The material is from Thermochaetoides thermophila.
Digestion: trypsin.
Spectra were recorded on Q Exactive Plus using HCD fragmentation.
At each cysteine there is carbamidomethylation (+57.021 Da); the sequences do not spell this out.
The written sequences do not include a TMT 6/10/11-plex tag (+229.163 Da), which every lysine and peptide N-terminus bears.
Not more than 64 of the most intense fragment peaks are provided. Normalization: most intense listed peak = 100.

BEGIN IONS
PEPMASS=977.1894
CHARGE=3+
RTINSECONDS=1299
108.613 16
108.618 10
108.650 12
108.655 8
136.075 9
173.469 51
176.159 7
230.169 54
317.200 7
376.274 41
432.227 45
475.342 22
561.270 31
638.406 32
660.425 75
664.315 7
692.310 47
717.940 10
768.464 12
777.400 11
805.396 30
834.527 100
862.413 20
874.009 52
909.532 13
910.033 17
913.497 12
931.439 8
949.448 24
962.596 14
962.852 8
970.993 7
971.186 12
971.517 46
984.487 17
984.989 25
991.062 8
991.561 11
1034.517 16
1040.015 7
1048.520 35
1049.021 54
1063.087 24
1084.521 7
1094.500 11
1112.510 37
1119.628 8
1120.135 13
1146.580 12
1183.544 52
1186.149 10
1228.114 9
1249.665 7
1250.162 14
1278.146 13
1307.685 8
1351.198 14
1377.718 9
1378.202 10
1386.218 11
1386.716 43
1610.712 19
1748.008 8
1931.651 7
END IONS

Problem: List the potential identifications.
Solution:
#1 SDEMIGSYAPNTDKQPVYVK (high, 99%)

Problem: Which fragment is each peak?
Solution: 136.075 is imm(Y) | 230.169 is tag ion | 317.200 is b1 | 376.274 is y1 | 432.227 is b2 | 475.342 is y2 | 561.270 is b3 | 638.406 is y3 | 660.425 is y7++ | 664.315 is a4 | 692.310 is b4 | 717.940 is y8++ | 768.464 is y9++ | 777.400 is a5 | 805.396 is b5 | 834.527 is y5 | 862.413 is b6 | 874.009 is y11++ | 909.532 is y12++ | 910.033 is y12++ iso1 | 913.497 is internal-PNTDKQ | 931.439 is b7-H2O | 949.448 is b7 | 962.596 is y6 | 971.186 is precursor-H2O+++ | 971.517 is precursor-NH3+++ | 984.487 is b14++ | 984.989 is b14++ iso1 | 991.062 is y13++ | 991.561 is y13++ iso1 | 1040.015 is b15-NH3++ | 1048.520 is b15++ | 1049.021 is b15++ iso1 | 1063.087 is y15++ | 1084.521 is a8 | 1094.500 is b8-H2O | 1112.510 is b8 | 1119.628 is y16++ | 1120.135 is y16++ iso1 | 1146.580 is b17++ | 1183.544 is b9 | 1228.114 is b18++ | 1249.665 is y18++ | 1250.162 is y18++ iso1 | 1610.712 is b13

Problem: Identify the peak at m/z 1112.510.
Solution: m/z 1112.510 is b8: the first 8 residues (SDEMIGSY), charge 1+.